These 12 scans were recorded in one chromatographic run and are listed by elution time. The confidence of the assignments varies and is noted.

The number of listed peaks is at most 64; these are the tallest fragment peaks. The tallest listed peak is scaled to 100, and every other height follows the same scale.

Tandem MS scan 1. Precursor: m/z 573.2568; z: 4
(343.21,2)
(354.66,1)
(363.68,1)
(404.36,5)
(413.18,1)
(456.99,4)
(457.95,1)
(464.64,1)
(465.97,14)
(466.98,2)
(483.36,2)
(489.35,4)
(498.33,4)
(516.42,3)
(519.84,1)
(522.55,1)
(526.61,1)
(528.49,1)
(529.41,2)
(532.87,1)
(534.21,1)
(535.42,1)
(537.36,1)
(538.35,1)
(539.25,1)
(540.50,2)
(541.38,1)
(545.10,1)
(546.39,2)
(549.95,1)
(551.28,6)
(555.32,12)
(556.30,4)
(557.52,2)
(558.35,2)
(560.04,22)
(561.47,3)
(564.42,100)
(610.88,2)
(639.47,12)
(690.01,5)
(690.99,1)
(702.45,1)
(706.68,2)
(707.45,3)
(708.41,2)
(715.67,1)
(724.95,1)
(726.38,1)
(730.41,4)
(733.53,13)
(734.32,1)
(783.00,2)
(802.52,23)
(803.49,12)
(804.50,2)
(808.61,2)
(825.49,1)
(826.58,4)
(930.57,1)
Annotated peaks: 489.35: y14^3, 498.33: b11-H2O^2, 639.47: y12^2 or b7, 690.01: y13^2, 733.53: y14^2, 783.00: y15^2, 826.58: y16^2
Best match: QGPGNNASVSTGSPDEQEGGHHK
How sure: 90%
Mods: none | Error: -1.1 ppm | Share of listed intensity explained: 14% | Bond coverage: 4 of 22 | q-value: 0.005 | Protein match: TAR DNA-binding protein 43 (CGI_10019609, K1PHE2) | Position in protein: 86-108

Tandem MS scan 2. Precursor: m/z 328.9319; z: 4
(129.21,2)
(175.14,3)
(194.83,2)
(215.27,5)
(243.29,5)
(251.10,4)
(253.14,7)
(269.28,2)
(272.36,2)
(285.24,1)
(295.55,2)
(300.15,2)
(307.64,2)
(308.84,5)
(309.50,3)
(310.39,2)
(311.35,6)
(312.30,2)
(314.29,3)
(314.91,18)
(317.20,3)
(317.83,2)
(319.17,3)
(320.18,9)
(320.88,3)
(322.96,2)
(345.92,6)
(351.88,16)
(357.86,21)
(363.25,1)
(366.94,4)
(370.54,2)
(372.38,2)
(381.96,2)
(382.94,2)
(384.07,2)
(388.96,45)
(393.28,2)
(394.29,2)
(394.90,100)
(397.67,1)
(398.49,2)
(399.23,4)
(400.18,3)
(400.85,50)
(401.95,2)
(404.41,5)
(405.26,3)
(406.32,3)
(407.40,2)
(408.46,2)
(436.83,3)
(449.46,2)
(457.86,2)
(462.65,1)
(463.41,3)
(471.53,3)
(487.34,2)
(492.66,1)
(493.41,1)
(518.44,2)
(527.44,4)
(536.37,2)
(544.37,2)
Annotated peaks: none made
Best match: no peptide assigned

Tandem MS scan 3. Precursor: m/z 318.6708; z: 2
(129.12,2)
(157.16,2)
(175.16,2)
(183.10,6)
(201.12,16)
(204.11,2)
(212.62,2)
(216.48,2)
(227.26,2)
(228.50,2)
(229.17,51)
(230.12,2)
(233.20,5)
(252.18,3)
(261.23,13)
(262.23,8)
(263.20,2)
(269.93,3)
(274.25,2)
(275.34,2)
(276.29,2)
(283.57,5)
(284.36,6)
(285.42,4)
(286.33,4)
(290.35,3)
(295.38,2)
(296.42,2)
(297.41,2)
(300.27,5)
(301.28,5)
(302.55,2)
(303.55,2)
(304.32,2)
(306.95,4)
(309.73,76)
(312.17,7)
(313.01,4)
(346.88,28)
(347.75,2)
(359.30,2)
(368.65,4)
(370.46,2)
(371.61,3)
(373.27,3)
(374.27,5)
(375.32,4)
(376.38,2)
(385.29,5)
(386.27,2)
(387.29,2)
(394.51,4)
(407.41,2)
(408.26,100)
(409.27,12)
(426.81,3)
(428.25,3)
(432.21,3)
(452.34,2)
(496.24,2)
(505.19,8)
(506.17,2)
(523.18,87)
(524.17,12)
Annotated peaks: none made
Best match: unassigned

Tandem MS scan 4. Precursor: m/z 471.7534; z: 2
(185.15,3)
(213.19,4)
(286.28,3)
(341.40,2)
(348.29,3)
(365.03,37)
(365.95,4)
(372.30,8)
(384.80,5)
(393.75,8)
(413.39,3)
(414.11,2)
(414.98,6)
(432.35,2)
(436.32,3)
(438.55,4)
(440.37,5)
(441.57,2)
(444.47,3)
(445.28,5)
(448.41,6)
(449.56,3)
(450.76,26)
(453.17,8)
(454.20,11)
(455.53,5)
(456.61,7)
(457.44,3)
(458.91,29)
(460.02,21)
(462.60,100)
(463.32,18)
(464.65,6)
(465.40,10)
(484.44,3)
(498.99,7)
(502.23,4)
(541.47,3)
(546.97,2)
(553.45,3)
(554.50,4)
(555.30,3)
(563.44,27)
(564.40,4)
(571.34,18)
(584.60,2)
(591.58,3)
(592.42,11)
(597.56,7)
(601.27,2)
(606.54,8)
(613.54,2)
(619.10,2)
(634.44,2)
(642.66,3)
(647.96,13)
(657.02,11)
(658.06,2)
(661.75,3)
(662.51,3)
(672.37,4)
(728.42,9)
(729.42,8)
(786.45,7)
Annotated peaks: none made
Best match: no confident match

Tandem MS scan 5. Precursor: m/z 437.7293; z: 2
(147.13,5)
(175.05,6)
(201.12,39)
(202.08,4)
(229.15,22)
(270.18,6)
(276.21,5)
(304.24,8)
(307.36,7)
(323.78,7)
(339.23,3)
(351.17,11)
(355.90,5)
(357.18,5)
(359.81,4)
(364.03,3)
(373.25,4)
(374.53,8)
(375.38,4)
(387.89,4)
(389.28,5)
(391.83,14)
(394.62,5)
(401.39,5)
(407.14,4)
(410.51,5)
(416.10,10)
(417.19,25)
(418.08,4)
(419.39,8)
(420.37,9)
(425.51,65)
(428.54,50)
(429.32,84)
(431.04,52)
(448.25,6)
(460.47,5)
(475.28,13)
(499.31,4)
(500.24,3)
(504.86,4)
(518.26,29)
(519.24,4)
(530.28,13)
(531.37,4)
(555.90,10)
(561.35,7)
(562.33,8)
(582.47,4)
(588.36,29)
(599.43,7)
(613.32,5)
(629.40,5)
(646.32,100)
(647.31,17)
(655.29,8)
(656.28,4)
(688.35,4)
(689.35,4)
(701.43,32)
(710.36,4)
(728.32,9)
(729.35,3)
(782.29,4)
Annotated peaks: 147.13: y1, 201.12: a2, 229.15: b2, 276.21: y2, 339.23: b3-H2O, 357.18: b3, 389.28: y3, 428.54: parent-H2O^2, 518.26: y4, 519.24: y4+i, 599.43: b5, 646.32: y5, 647.31: y5+i, 710.36: b6-H2O, 728.32: b6, 729.35: b6+i
Best match: DLQELEK
How sure: 60%

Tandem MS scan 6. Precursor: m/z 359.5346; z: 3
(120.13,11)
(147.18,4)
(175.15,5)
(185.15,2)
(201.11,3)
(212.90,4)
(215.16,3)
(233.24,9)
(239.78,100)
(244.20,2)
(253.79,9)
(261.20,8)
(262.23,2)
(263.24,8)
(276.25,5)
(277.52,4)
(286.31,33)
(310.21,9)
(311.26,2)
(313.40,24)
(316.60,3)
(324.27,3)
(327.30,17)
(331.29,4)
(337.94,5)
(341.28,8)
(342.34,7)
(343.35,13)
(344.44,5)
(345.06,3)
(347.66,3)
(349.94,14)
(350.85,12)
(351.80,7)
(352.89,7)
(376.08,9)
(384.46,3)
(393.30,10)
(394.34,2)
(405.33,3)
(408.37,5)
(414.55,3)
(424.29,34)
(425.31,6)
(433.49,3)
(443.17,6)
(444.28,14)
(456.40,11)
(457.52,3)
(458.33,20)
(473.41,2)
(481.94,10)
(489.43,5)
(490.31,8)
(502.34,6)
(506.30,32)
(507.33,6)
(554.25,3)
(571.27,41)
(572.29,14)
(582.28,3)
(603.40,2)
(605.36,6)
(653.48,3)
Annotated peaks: none made
Best match: no reliable match

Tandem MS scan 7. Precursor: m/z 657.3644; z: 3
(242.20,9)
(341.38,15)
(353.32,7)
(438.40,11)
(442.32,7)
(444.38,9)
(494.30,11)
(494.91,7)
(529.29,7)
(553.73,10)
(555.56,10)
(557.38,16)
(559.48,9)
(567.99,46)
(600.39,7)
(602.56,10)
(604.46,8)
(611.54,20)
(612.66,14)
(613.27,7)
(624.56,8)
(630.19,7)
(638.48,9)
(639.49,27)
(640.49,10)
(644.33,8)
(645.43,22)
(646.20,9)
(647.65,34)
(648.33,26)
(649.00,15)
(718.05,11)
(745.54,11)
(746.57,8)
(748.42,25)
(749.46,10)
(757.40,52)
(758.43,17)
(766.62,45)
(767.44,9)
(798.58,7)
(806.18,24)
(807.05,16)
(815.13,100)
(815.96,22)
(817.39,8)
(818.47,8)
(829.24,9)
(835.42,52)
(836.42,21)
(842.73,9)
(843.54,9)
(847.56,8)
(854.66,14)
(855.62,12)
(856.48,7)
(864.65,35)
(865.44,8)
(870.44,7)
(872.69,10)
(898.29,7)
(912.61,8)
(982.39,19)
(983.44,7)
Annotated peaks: none made
Best match: unidentified

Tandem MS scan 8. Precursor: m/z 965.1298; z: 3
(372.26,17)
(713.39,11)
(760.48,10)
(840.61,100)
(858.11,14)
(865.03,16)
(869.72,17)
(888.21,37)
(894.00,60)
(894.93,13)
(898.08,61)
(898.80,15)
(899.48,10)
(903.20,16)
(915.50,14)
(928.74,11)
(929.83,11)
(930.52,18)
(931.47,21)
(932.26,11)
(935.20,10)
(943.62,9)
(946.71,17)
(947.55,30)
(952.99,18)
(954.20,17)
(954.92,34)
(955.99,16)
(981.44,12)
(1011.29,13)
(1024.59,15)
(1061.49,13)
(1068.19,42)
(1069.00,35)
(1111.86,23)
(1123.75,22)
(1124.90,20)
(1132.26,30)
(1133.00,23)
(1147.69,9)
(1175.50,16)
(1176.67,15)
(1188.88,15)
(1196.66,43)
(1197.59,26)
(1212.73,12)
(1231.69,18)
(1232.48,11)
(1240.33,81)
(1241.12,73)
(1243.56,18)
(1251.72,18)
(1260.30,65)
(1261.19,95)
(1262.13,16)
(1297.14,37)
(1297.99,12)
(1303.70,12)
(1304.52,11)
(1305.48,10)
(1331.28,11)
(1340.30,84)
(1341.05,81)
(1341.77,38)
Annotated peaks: none made
Best match: not identified

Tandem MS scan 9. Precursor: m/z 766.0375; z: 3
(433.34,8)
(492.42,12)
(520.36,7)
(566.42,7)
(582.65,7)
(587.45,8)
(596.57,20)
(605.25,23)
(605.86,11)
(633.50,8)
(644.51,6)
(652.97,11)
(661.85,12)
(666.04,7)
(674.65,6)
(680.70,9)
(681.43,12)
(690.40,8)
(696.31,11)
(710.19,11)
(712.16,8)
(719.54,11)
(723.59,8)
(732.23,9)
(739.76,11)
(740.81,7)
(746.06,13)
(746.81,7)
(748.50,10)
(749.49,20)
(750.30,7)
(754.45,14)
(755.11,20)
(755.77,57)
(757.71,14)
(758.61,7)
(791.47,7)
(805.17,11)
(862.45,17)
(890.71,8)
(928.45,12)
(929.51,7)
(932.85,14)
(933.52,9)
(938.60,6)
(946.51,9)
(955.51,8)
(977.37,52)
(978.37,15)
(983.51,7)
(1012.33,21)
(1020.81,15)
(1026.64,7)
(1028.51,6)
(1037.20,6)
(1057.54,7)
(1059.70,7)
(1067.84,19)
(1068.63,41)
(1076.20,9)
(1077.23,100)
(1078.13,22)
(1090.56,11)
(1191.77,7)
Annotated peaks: none made
Best match: no reliable match

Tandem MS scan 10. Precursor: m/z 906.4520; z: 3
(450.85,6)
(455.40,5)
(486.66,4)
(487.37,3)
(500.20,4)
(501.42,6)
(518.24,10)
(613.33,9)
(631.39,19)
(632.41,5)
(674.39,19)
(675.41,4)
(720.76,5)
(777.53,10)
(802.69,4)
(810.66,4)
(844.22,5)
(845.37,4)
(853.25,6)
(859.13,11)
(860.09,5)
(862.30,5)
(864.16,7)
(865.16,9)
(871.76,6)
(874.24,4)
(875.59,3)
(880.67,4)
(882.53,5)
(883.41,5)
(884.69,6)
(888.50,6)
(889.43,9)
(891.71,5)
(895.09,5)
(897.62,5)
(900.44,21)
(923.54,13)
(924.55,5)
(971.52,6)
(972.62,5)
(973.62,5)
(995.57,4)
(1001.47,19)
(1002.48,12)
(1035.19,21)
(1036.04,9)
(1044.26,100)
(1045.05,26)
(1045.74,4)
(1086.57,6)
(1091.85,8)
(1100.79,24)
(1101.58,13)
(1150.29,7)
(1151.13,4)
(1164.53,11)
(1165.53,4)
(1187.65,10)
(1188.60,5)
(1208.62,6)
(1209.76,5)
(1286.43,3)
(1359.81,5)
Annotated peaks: none made
Best match: not identified

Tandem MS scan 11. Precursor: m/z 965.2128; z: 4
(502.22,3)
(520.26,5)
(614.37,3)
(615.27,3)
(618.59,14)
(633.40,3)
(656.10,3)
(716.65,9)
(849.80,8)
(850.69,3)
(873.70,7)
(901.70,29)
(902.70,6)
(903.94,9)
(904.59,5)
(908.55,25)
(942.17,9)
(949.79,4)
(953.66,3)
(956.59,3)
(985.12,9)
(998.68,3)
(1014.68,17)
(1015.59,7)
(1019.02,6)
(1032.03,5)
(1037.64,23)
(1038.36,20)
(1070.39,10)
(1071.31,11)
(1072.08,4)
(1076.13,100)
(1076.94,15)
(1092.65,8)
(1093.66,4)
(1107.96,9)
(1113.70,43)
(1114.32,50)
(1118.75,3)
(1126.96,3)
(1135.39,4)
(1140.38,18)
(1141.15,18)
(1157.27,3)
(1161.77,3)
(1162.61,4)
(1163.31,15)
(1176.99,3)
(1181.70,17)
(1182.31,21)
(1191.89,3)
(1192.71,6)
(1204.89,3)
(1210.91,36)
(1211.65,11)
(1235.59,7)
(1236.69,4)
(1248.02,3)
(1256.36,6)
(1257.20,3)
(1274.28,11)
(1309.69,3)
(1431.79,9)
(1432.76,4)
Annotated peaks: none made
Best match: no reliable match

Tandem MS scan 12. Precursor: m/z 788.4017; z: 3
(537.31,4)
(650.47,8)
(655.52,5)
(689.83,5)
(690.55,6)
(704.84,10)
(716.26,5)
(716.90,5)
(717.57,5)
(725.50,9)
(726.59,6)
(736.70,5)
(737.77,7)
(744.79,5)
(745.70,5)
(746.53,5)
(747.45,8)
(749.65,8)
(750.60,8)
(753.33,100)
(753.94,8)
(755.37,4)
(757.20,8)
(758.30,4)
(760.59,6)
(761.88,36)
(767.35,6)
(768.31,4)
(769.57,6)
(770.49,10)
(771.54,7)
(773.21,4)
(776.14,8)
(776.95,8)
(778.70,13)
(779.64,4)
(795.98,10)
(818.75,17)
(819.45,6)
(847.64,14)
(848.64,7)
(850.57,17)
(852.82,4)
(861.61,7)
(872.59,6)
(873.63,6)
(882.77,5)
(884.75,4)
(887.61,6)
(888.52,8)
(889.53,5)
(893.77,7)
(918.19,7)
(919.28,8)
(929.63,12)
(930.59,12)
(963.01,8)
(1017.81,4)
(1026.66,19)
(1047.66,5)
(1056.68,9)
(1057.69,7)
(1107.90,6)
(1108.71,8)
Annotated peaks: none made
Best match: no reliable match

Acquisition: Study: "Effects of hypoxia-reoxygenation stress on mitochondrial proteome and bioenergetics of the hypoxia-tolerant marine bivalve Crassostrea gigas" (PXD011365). The sample derives from Magallana gigas. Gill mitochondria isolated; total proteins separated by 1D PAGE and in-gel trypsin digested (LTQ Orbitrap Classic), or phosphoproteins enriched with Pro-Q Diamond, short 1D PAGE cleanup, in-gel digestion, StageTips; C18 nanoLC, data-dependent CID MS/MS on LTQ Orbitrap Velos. Conditions of this sample: material: gill mitochondria; extract: phosphoprotein-enriched mitochondrial proteins. Protease for the digest: trypsin. Method used for fragmentation: CID. Fragment masses are of low resolution, good to about 0.5 m/z.